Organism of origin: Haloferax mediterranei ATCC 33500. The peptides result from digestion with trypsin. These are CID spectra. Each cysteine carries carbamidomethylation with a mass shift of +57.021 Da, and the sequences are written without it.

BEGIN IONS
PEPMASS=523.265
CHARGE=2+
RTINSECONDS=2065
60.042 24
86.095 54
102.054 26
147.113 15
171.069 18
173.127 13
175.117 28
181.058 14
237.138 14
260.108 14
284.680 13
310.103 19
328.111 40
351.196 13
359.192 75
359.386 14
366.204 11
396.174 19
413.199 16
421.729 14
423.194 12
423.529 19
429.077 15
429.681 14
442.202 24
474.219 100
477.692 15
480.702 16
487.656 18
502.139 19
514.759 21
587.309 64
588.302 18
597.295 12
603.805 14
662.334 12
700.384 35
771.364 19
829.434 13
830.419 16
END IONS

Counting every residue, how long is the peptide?
Length: 9 residues.

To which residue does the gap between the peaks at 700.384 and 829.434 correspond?
Subtraction gives 129.050, which matches the residue mass of glutamate (E) (129.043).

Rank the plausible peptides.
ESELLDPDK
ID confidence: 90%

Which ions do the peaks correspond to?
imm L/I 86.10, a1 102.05, y1 147.11, b3-H2O 328.11, y3 359.19, y4 474.22, y5 587.31, y6 700.38, y7 829.43

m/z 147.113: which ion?
m/z 147.113 is y1: the last residue (K), charge 1+.